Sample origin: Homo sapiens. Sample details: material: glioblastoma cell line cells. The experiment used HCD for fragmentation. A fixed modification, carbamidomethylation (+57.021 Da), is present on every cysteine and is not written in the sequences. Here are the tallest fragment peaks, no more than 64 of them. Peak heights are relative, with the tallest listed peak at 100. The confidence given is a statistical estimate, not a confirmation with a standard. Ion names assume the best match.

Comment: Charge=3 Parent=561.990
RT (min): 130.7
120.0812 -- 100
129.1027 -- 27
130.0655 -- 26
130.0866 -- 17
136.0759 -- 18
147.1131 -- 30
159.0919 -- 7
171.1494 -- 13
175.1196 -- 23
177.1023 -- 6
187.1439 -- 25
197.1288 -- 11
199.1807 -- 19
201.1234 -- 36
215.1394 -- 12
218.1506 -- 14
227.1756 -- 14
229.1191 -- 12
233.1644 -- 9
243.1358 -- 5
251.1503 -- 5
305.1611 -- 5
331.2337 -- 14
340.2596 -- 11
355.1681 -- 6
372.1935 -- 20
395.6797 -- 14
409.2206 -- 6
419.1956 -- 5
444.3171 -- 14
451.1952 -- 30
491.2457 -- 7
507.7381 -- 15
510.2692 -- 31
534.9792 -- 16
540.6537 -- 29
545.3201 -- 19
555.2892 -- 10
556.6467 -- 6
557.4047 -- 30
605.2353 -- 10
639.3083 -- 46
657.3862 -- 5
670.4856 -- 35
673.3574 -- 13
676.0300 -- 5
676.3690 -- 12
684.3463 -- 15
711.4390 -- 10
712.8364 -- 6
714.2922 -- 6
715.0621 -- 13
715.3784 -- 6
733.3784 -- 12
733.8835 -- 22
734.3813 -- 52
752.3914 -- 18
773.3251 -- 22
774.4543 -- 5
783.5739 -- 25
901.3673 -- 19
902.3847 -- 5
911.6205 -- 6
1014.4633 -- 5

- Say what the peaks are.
  - 129.10: y1-H2O
- 130.09: y1-NH3
- 147.11: y1
- 201.12: y2-NH3
- 218.15: y2
- 331.23: y3
- 340.26: internal LLL
- 444.32: y4
- 451.20: b8^2
- 507.74: b9^2
- 540.65: prec-CH4SO^3
- 557.40: y5
- 605.24: b5
- 670.49: y6
- 711.44: y13^2
- 773.33: b7
- 783.57: y7
- 911.62: y8
- 1014.46: b9

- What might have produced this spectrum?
  1. M[Oxidation]DGREPAQLLLLLAK - 0.99

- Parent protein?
  Centrosome-associated protein CEP250 (CEP250, Q9BV73), residues 238 to 252.

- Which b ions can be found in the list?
  b5, b7, b8 and b9.